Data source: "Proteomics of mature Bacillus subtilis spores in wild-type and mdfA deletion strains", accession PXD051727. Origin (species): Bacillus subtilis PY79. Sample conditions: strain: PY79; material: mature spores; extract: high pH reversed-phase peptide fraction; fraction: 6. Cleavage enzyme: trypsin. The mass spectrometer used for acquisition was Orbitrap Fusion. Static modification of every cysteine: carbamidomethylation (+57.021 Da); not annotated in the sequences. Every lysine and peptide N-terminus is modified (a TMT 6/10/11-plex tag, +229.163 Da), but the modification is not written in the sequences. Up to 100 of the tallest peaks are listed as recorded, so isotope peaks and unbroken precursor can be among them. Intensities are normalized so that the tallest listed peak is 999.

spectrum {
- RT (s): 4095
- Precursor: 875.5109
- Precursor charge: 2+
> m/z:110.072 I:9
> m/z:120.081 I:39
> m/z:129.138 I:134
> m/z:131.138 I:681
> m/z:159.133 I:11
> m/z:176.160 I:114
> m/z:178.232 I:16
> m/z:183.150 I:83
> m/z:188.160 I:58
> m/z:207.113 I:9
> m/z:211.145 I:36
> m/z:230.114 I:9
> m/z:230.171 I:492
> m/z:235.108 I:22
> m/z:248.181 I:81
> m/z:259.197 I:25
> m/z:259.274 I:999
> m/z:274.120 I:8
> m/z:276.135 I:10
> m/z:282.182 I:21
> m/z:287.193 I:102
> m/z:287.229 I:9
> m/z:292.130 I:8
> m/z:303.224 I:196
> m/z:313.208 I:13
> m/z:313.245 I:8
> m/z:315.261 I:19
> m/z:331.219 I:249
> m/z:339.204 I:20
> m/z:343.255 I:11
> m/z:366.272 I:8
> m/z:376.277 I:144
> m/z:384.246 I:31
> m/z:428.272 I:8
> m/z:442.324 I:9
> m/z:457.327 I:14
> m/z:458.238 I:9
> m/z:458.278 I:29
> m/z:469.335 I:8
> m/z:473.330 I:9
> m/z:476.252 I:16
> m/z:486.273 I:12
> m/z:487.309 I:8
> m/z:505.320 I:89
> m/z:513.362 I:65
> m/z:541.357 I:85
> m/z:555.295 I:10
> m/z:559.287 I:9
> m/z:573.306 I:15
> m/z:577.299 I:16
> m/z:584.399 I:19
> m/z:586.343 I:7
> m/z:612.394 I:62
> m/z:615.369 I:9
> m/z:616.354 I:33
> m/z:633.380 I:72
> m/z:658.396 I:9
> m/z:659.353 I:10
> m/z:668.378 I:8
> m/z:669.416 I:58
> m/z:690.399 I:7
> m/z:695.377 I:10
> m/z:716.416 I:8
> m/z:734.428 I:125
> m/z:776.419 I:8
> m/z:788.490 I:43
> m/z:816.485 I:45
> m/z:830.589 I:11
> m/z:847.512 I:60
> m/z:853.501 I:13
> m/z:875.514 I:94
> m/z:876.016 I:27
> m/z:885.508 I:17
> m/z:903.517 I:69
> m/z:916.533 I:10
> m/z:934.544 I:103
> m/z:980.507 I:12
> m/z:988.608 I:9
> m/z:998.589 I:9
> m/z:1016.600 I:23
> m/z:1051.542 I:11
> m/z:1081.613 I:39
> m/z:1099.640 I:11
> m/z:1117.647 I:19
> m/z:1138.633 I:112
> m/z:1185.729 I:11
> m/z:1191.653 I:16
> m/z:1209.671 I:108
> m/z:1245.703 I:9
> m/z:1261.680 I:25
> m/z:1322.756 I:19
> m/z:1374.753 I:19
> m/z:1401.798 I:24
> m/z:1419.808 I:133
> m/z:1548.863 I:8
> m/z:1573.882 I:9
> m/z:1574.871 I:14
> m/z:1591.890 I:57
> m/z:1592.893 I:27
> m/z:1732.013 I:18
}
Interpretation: TPIAGFSLTQEK - 99%
Modified residues: only the fixed ones
Molecular formula: C74[13C]8H134N16[15N]2O23
Backbone bonds with an ion: 11 of 11
Protein's organism: Bacillus subtilis
Residues whose order the peaks leave open: none
Ion assignments: 131.138 = reporter ion, 230.171 = tag ion, 331.219 = b1, 303.224 = a1, 376.277 = y1, 129.138 = reporter ion, 1419.808 = y11, 734.428 = y4, 1138.633 = y8, 1209.671 = y9, 934.544 = y6, 875.514 = precursor^2+, 505.320 = y2, 541.357 = b3, 183.150 = PI-CO internal, 633.380 = y3, 903.517 = b7, 513.362 = a3, 612.394 = b4, 847.512 = y5, 669.416 = b5, 816.485 = b6, 788.490 = a6, 120.081 = imm. F, 1081.613 = y7, 211.145 = PI internal, 616.354 = y3-NH3, 876.016 = precursor^2+ iso1, 1401.798 = y11-H2O, 1016.600 = b8, 235.108 = FS internal, 282.182 = PIA internal, 339.204 = PIAG internal, 1117.647 = b9, 1374.753 = b11, 1322.756 = y10, 584.399 = a4, 885.508 = b7-H2O, 1191.653 = y9-H2O, 573.306 = PIAGFS internal, 486.273 = PIAGF internal, 1099.640 = b9-H2O, 916.533 = y6-H2O, 276.135 = AGF internal, 988.608 = a8, 230.114 = TQ internal, 207.113 = FS-CO internal, 1245.703 = b10, 615.369 = y3-H2O, 998.589 = b8-H2O, 292.130 = GFS internal, 716.416 = y4-H2O, 428.272 = b2, 487.309 = y2-H2O, 274.120 = GFS-H2O internal